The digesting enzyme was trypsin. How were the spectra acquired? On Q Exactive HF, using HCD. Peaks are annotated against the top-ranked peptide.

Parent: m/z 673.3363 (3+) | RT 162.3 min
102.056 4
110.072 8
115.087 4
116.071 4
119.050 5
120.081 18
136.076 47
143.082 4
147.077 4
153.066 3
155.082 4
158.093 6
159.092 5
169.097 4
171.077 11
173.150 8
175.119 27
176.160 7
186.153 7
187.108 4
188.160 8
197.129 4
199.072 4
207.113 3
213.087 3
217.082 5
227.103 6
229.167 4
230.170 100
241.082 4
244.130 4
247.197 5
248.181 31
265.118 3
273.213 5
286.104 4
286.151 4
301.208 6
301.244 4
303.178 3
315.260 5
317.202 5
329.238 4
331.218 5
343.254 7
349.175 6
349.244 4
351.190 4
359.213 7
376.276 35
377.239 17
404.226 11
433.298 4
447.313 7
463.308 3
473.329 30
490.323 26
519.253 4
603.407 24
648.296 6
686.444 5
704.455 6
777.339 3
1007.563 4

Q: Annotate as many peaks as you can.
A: 175.119: y1 +R | 303.178: y2 +Q | 404.226: y3 +T | 519.253: y4 +D | 648.296: y5 +E | 777.339: y6 +E | 377.239: b1 +[TMT6plex]-F | 490.323: b2 +L | 603.407: b3 +L | 704.455: b4 +T | 1007.563: b7 +STD | 158.093: y1-NH3 | 286.151: y2-NH3 | 686.444: b4-H2O | 349.244: a1 | 102.056: imm. E | 120.081: imm. F | 136.076: imm. Y | 230.170: tag ion

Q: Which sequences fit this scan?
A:
#1 [TMT6plex]-FLLTSTDAYEEDTQR (prob. 99%)

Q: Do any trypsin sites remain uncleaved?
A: Zero.

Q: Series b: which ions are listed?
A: b1, b2, b3, b4 and b7.